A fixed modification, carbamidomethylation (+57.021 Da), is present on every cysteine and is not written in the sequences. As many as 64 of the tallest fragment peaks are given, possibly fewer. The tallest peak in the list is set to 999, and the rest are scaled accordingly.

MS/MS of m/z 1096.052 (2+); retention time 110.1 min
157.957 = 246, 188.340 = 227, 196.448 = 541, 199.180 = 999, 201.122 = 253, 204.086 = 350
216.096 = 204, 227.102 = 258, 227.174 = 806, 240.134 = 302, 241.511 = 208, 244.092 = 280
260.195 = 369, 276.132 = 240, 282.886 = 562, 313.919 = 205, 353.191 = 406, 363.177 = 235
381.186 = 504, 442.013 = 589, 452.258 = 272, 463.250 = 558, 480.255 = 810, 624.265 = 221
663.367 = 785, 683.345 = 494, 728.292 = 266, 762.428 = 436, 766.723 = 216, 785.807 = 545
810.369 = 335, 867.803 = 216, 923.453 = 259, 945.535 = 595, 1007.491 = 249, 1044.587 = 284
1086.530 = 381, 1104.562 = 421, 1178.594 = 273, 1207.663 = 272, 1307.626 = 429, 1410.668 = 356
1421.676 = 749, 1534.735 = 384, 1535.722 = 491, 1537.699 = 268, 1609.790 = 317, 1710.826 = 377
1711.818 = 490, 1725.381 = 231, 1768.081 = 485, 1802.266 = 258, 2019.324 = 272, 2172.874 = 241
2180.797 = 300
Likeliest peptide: LIVDESINEDN[Deamidated]SVVSLSQTK [favoured, 80%]
Observed mass: 2190.089 Da
Peaks accounted for:
m/z 463.250: y4
m/z 663.367: y6
m/z 762.428: y7
m/z 1178.594: y11
m/z 1307.626: y12
m/z 1421.676: y13
m/z 1534.735: y14
m/z 227.174: b2
m/z 1710.826: b16-H2O
m/z 1711.818: b16-NH3
m/z 199.180: a2
Probable co-eluting peptide: VGSHVTGGDIYGMVNENSLIK, 2+, precursor 1095.55. Ions: y2 260.195, b4 381.186, b5 480.255, b9 810.369, b10 923.453, y10 1104.562, y15 1609.790

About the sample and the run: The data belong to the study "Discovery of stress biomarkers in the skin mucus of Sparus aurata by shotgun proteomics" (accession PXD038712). Sample source (organism): Sparus aurata. Proteins were subjected to digestion with trypsin. Data were collected on Q Exactive.